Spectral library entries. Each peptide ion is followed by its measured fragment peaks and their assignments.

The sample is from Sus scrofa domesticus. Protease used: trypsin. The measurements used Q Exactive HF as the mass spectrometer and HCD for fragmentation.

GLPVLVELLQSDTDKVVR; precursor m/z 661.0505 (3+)
143.118 : 42 [a(2)+]
159.092 : 17
169.134 : 100 [internal PV-CO]
171.114 : 8 [b(2)+]
175.119 : 19 [y(1)+]
185.165 : 22 [internal VL-CO]
187.087 : 4
197.129 : 83 [internal PV]
199.181 : 4 [internal LL-CO]
201.124 : 7 [internal VE-CO]
213.141 : 2
213.160 : 27 [internal VL]
215.140 : 11 [internal EL-CO]
225.124 : 3 [internal EL-H2O]
227.176 : 4 [internal LL]
229.118 : 23 [internal VE]
242.149 : 6 [internal LQ]
243.134 : 12 [internal EL]
268.165 : 11 [b(3)+]
274.187 : 8 [y(2)+]
310.213 : 47 [internal LPV]
312.227 : 2 [internal VLV]
331.141 : 13
338.208 : 4 [internal ELL-H2O]
339.239 : 3 [a(4)+]
342.203 : 47 [internal LVE]
355.235 : 4 [internal LLQ]
356.216 : 6 [internal ELL]
359.217 : 4 [y(6)++]
367.234 : 7 [b(4)+]
373.257 : 10 [y(3)+]
381.287 : 10
393.249 : 2
409.282 : 16 [internal PVLV]
416.263 : 5
427.290 : 8
430.211 : 3
439.255 : 3
452.324 : 3 [a(5)+]
455.287 : 22 [internal LVEL]
460.248 : 7 [y(8)++]
469.302 : 2
480.318 : 5 [b(5)+]
501.351 : 34 [y(4)+]
510.328 : 3
515.271 : 7 [y(9)-H2O++]
515.766 : 22 [y(9)-NH3++]
524.277 : 9 [y(9)++]
529.348 : 4
538.324 : 21 [internal PVLVE]
540.382 : 2
563.302 : 6
568.372 : 6
580.818 : 22 [y(10)++]
602.326 : 2
604.350 : 9 [y(16)+++]
616.373 : 6 [y(5)+]
623.413 : 6
628.848 : 3 [y(11)-NH3++]
637.358 : 22 [y(11)++]
651.409 : 23 [internal PVLVEL]
676.413 : 5
684.368 : 3
692.875 : 10 [y(12)-H2O++]
693.377 : 14 [y(12)-H2O++ isotope]
696.434 : 3
701.880 : 32 [y(12)++]
717.425 : 28 [y(6)+]
742.909 : 2 [y(13)-NH3++]
751.415 : 32 [y(13)++]
763.448 : 15
765.495 : 2
798.959 : 4 [y(14)-H2O++]
799.449 : 7 [y(14)-NH3++]
807.958 : 45 [y(14)++]
832.453 : 23 [y(7)+]
857.492 : 15 [y(15)++]
874.480 : 5
891.507 : 19
901.475 : 5 [y(8)-H2O+]
906.015 : 11 [y(16)++]
919.484 : 85 [y(8)+]
990.575 : 8
1013.508 : 2
1029.533 : 11 [y(9)-H2O+]
1030.525 : 25 [y(9)-NH3+]
1047.544 : 66 [y(9)+]
1125.589 : 5
1142.617 : 3 [y(10)-H2O+]
1143.609 : 4 [y(10)-NH3+]
1160.627 : 46 [y(10)+]
1163.604 : 2
1240.671 : 2
1256.705 : 3
1273.716 : 17 [y(11)+]
1384.736 : 4 [y(12)-H2O+]
1385.741 : 4 [y(12)-H2O+ isotope]
1402.755 : 16 [y(12)+]
1501.847 : 7
1502.820 : 4
Probability: 99%

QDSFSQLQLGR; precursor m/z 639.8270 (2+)
89.052 : 4
92.016 : 5
101.071 : 26 [a(1)+]
110.072 : 3
112.087 : 3 [immonium R-NH3]
120.081 : 100 [immonium F]
129.066 : 3
129.103 : 5
130.086 : 2
131.082 : 2
136.076 : 2
143.118 : 3
147.113 : 3
154.098 : 3
155.082 : 4
158.093 : 5 [y(1)-NH3+]
172.075 : 2
172.108 : 2
173.129 : 3
175.119 : 19 [y(1)+]
181.061 : 14
189.103 : 3
197.129 : 2
198.088 : 23
199.072 : 6
203.066 : 2 [internal DS]
207.113 : 13 [internal SF-CO]
214.155 : 3 [internal QL-CO]
215.115 : 5 [y(2)-NH3+]
216.098 : 20 [a(2)+]
217.098 : 4 [internal SF-H2O]
226.083 : 26 [b(2)-H2O+]
227.066 : 17 [b(2)-NH3+]
232.141 : 37 [y(2)+]
235.108 : 5 [internal SF]
242.150 : 8 [internal QL]
244.093 : 27 [b(2)+]
258.146 : 2
261.157 : 2
268.093 : 3
269.125 : 2
272.124 : 2
286.140 : 2
295.104 : 4
296.087 : 6
304.130 : 2 [internal SFS-H2O]
313.115 : 17 [b(3)-H2O+]
314.096 : 9 [b(3)-NH3+]
322.141 : 3 [internal SFS]
328.199 : 4 [y(3)-NH3+]
329.182 : 3 [internal SQL]
331.125 : 11 [b(3)+]
345.225 : 33 [y(3)+]
353.181 : 3
357.213 : 2
414.176 : 3
415.162 : 18
432.187 : 8
433.172 : 9
440.215 : 2
442.171 : 3
443.159 : 6
455.273 : 4 [y(4)-H2O+]
456.257 : 9 [y(4)-NH3+]
457.243 : 3 [internal SQLQ]
460.182 : 5 [b(4)-H2O+]
461.168 : 10 [b(4)-NH3+]
473.283 : 39 [y(4)+]
529.206 : 3
530.187 : 4
547.217 : 2 [b(5)-H2O+]
548.201 : 8 [b(5)-NH3+]
560.341 : 4
586.368 : 48 [y(5)+]
621.816 : 9
622.313 : 10
630.821 : 53 [precursor-H2O++]
658.251 : 4
673.427 : 2
675.274 : 3 [b(6)-H2O+]
676.261 : 2 [b(6)-NH3+]
697.403 : 9 [y(6)-NH3+]
698.396 : 3
714.427 : 25 [y(6)+]
766.415 : 3
783.441 : 4 [y(7)-H2O+]
784.438 : 9 [y(7)-NH3+]
789.337 : 3 [b(7)-NH3+]
801.458 : 71 [y(7)+]
801.613 : 2
827.329 : 4
845.339 : 2
874.439 : 2
888.493 : 3
948.525 : 20 [y(8)+]
950.515 : 2
1018.521 : 3
1035.559 : 37 [y(9)+]
1037.551 : 4
1150.585 : 11 [y(10)+]
Probability: 99%

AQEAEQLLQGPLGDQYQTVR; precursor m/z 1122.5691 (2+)
163.866 : 2
175.119 : 8 [y(1)+]
183.077 : 6 [b(2)-NH3+]
200.103 : 13 [b(2)+]
201.085 : 5 [internal EA]
240.098 : 4 [internal QE-H2O]
241.081 : 2
242.150 : 4 [internal QL]
258.108 : 9 [internal QE]
268.164 : 2 [internal GPL]
274.187 : 3 [y(2)+]
284.124 : 2
311.136 : 5 [b(3)-H2O+]
312.118 : 9 [b(3)-NH3+]
313.187 : 2
329.145 : 24 [b(3)+]
330.128 : 2 [internal EAE]
338.209 : 2
353.182 : 5 [internal EQL-H2O]
355.232 : 3 [internal QLL]
357.139 : 2
371.192 : 3 [internal EQL]
375.235 : 9 [y(3)+]
383.154 : 4 [b(4)-NH3+]
397.209 : 3
400.182 : 9 [b(4)+]
409.246 : 2
424.219 : 2
425.204 : 2
440.176 : 7
441.166 : 3
442.229 : 7 [internal AEQL]
458.188 : 7 [internal QEAE]
466.265 : 3
468.245 : 2
494.191 : 1
503.293 : 7 [y(4)+]
511.214 : 4 [b(5)-H2O+]
512.198 : 2 [b(5)-NH3+]
513.269 : 2
529.225 : 9 [b(5)+]
537.305 : 2
538.297 : 2
546.252 : 3
553.262 : 7
554.252 : 2
555.317 : 3
568.228 : 2
569.218 : 3
571.274 : 5
586.243 : 2
597.289 : 3
622.239 : 2
624.300 : 3
639.265 : 2
640.256 : 4 [b(6)-NH3+]
642.308 : 4
657.283 : 9 [b(6)+]
659.340 : 2
666.353 : 9 [y(5)+]
681.329 : 2
682.303 : 4
684.359 : 2
699.329 : 3
725.346 : 4
735.327 : 2
737.385 : 1
742.375 : 2 [a(7)+]
752.358 : 4 [b(7)-H2O+]
753.345 : 4 [b(7)-NH3+]
755.402 : 3
770.367 : 19 [b(7)+]
777.384 : 3 [y(6)-NH3+]
794.415 : 31 [y(6)+]
812.418 : 2
838.431 : 2
865.441 : 2 [b(8)-H2O+]
866.430 : 4 [b(8)-NH3+]
883.450 : 8 [b(8)+]
909.443 : 5 [y(7)+]
966.463 : 19 [y(8)+]
994.496 : 2
1011.510 : 2 [b(9)+]
1068.531 : 3 [b(10)+]
1079.552 : 2 [y(9)+]
1159.586 : 2
1176.600 : 38 [y(10)+]
1215.616 : 4 [y(11)-H2O+]
1216.605 : 5 [y(11)-NH3+]
1233.622 : 100 [y(11)+]
1343.677 : 6 [y(12)-H2O+]
1344.657 : 28 [y(12)-NH3+]
1361.680 : 38 [y(12)+]
1439.726 : 4
1457.741 : 2 [y(13)-NH3+]
1474.764 : 38 [y(13)+]
1587.849 : 15 [y(14)+]
1698.881 : 3 [y(15)-NH3+]
1715.912 : 6 [y(15)+]
1844.951 : 3 [y(16)+]
Probability: 99%

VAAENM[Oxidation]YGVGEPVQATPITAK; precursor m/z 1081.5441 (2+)
169.134 : 3 [internal PV-CO]
171.113 : 8 [b(2)+]
183.149 : 4 [internal PI-CO]
197.129 : 4 [internal PV]
201.087 : 4 [internal AE]
211.144 : 4 [internal PI]
218.150 : 5 [y(2)+]
242.150 : 6 [b(3)+]
244.093 : 3 [internal EN]
262.085 : 12 [internal NM[Oxidation]]
272.123 : 2 [internal AAE]
284.123 : 2 [internal GEP]
294.181 : 5 [internal TPI-H2O]
311.107 : 3 [internal M[Oxidation]Y]
312.192 : 8 [internal TPI]
315.131 : 7 [internal AEN]
319.198 : 26 [y(3)+]
325.187 : 11 [internal PVQ]
365.218 : 4
371.191 : 3 [b(4)+]
373.117 : 7 [internal ENM[Oxidation]-H2O]
383.230 : 6 [internal ATPI]
386.165 : 4 [internal AAEN]
391.130 : 4 [internal ENM[Oxidation]]
396.224 : 6 [internal PVQA]
425.147 : 5 [internal NM[Oxidation]Y]
440.213 : 5
462.166 : 6 [internal AENM[Oxidation]]
468.209 : 10 [b(5)-NH3+]
479.260 : 5
482.169 : 4 [internal NM[Oxidation]YG]
485.235 : 4 [b(5)+]
497.274 : 9 [internal PVQAT]
511.327 : 5 [y(5)-H2O+]
523.253 : 5
529.335 : 100 [y(5)+]
533.200 : 5
544.208 : 3
551.245 : 4
553.244 : 2
568.271 : 5 [b(6)-CH4SO+]
581.238 : 5
587.249 : 4
593.203 : 3
597.234 : 5
604.276 : 3 [a(6)+]
608.211 : 2
614.258 : 3 [b(6)-H2O+]
615.243 : 16 [b(6)-NH3+]
630.381 : 25 [y(6)+]
632.272 : 10 [b(6)+]
679.245 : 3
686.318 : 3
692.271 : 2
693.259 : 3
696.271 : 3
701.418 : 18 [y(7)+]
707.406 : 4
714.316 : 3
722.345 : 3
731.339 : 3 [b(7)-CH4SO+]
750.301 : 4
764.291 : 3
767.328 : 4
771.328 : 4
778.309 : 5 [b(7)-NH3+]
781.316 : 2
788.359 : 5 [b(8)-CH4SO+]
795.328 : 5 [b(7)+]
812.454 : 6 [y(8)-NH3+]
829.480 : 15 [y(8)+]
835.327 : 7 [b(8)-NH3+]
836.915 : 3
839.416 : 3
852.361 : 7 [b(8)+]
853.346 : 3
879.496 : 2
887.429 : 4 [b(9)-CH4SO+]
923.436 : 4 [a(9)+]
928.548 : 2 [y(9)+]
932.474 : 3
934.403 : 4 [b(9)-NH3+]
951.423 : 6 [b(9)+]
1007.591 : 6 [y(10)-H2O+]
1008.608 : 4
1025.600 : 74 [y(10)+]
1038.435 : 2
1049.552 : 3
1065.544 : 3
1073.492 : 3 [b(11)-CH4SO+]
1120.465 : 2 [b(11)-NH3+]
1137.472 : 5
1154.640 : 10 [y(11)+]
1193.651 : 6 [y(12)-H2O+]
1211.664 : 72 [y(12)+]
1310.729 : 13 [y(13)+]
1367.755 : 35 [y(14)+]
1530.818 : 18 [y(15)+]
1613.836 : 2
1677.835 : 2
Probability: 99%

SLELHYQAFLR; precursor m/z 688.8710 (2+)
101.072 : 5 [immonium Q]
102.055 : 16 [immonium E]
103.834 : 4
110.072 : 70 [immonium H]
115.087 : 9
120.081 : 30 [immonium F]
129.103 : 24
130.087 : 7
133.043 : 4
136.076 : 20 [immonium Y]
143.082 : 7
143.118 : 4
147.113 : 12
158.093 : 8 [y(1)-NH3+]
159.077 : 7
166.061 : 4
169.134 : 58
171.077 : 4
171.113 : 7
173.114 : 4
173.129 : 98 [a(2)+]
175.119 : 43 [y(1)+]
185.092 : 5
185.166 : 5
187.072 : 13
197.129 : 34
201.124 : 76 [b(2)+]
215.139 : 31
217.135 : 5
218.151 : 9
223.156 : 8 [internal LH-CO]
228.136 : 4
229.119 : 5
234.125 : 4
243.134 : 21
246.128 : 5
251.103 : 21
251.150 : 15 [internal LH]
271.178 : 6 [y(2)-NH3+]
273.135 : 7 [internal HY-CO]
279.097 : 13
286.141 : 5
288.204 : 13 [y(2)+]
301.131 : 10 [internal HY]
312.155 : 5 [b(3)-H2O+]
326.171 : 20
330.166 : 47 [b(3)+]
362.183 : 4 [internal ELH-H2O]
380.194 : 7 [internal ELH]
417.246 : 10
425.237 : 6 [b(4)-H2O+]
435.272 : 6 [y(3)+]
436.228 : 5
443.249 : 5 [b(4)+]
467.749 : 53 [y(7)++]
492.291 : 5
493.249 : 5
493.757 : 4
496.277 : 5
506.311 : 18 [y(4)+]
524.293 : 19 [y(8)++]
525.318 : 8
552.313 : 12 [a(5)+]
567.340 : 11
567.842 : 16
579.808 : 12 [y(9)-H2O++]
580.309 : 21 [b(5)+]
588.810 : 6 [y(9)++]
598.364 : 6
633.343 : 4
634.368 : 41 [y(5)+]
638.399 : 8
645.361 : 13 [y(10)++]
645.845 : 5
671.333 : 7
674.346 : 6
680.861 : 7
709.436 : 15
726.925 : 4
734.386 : 4
743.367 : 6 [b(6)+]
760.377 : 5
789.371 : 7
797.432 : 100 [y(6)+]
808.507 : 11
904.472 : 7
911.484 : 7
919.520 : 5
934.490 : 75 [y(7)+]
936.479 : 4
937.546 : 28
985.496 : 28
987.520 : 5
1036.598 : 7
1041.518 : 4
1047.576 : 25 [y(8)+]
1133.650 : 7
1134.673 : 10
1149.578 : 4
1176.615 : 17 [y(9)+]
Probability: 99%

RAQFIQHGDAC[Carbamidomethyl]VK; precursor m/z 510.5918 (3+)
110.072 : 100 [immonium H]
111.408 : 23
120.399 : 24
130.086 : 36 [y(1)-NH3+]
147.114 : 46 [y(1)+]
206.641 : 23
262.473 : 29
317.108 : 23
356.201 : 36 [b(3)+]
393.682 : 27 [y(7)++]
423.989 : 32
475.279 : 34 [a(4)+]
503.273 : 76 [b(4)+]
507.715 : 24
522.152 : 30
527.266 : 53 [b(9)++]
597.278 : 29
616.354 : 40 [b(5)+]
628.809 : 26
649.293 : 57 [y(6)+]
744.413 : 43 [b(6)+]
781.720 : 28
1374.867 : 28
1436.217 : 26
Probability: 99%